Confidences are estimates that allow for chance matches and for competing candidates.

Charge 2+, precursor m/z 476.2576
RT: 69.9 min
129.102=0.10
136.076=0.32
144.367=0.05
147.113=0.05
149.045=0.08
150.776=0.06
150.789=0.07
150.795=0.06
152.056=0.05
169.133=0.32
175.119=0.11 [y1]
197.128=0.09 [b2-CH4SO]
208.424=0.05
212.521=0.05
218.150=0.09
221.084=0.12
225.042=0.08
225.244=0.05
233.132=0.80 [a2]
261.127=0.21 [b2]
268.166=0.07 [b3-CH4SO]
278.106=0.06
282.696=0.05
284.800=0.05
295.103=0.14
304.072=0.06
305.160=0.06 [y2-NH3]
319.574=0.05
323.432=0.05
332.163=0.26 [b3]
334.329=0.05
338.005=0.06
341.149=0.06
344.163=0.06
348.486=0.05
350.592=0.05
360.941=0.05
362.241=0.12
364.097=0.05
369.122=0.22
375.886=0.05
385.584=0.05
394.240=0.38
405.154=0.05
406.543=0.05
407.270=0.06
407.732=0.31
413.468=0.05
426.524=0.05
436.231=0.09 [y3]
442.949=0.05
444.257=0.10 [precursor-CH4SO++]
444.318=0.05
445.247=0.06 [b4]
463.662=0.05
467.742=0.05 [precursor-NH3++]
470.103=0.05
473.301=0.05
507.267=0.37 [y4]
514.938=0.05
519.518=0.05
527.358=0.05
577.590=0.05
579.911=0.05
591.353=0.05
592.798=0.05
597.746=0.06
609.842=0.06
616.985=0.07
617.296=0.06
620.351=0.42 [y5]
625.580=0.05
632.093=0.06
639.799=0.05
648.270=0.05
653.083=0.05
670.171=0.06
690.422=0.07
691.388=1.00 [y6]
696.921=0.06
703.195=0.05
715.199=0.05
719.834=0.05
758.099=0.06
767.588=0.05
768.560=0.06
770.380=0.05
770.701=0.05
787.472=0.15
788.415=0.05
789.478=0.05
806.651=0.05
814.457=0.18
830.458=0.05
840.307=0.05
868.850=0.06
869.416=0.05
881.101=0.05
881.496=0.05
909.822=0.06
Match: M[Oxidation]IAIANFR
Estimated probability: 99%
Molecular formula: C42H70N12O11S
Mass error: -0.1 ppm
Matched intensity: 36%
Bonds covered: 5 of 7
Observed mass: 950.501 Da
Order not fixed by the main ion series: M1-I2, N6-F7

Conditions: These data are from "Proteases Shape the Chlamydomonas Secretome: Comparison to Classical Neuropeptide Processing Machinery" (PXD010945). Biological source: Chlamydomonas reinhardtii. Cleavage enzyme: trypsin. The data come from Orbitrap Fusion.